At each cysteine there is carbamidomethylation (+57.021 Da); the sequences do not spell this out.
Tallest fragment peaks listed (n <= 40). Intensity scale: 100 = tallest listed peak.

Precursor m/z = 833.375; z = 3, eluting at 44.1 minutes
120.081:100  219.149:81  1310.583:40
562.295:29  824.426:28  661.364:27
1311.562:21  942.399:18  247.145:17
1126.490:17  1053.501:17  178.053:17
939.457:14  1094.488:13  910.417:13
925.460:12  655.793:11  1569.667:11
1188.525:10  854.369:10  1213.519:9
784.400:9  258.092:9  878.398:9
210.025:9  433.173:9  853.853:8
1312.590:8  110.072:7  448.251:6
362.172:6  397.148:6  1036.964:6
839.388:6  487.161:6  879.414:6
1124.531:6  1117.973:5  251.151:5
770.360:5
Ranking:
* FVDGLM(ox)IHSGDPCNDYVNTATR, probability 99%
Mods: oxidation on M6
Calculated monoisotopic mass: 2497.1002 Da
Intensity explained: 79%
Peak annotations:
* 448.25 = y4
* 562.30 = y5
* 661.36 = y6
* 824.43 = y7
* 939.46 = y8
* 1053.50 = y9
* 1213.52 = y10
* 1310.58 = y11
* 655.79 = y11++
* 1569.67 = y14
* 853.85 = y15++
* 910.42 = y16++
* 1126.49 = y20++
* 247.15 = b2
* 362.17 = b3
* 1188.53 = b11
* 1094.49 = y20-CH4SO++
* 1117.97 = y20-NH3++
* 1124.53 = b11-CH4SO
* 219.15 = a2
* 251.15 = int. IH
* 258.09 = int. PC
* 397.15 = int. HSGD
* 433.17 = int. DGLM(ox)
* 487.16 = int. DPCN
* 110.07 = imm H
* 120.08 = imm F

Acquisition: Protein cleavage by trypsin. Fragmentation was carried out by HCD, with Q Exactive as the instrument.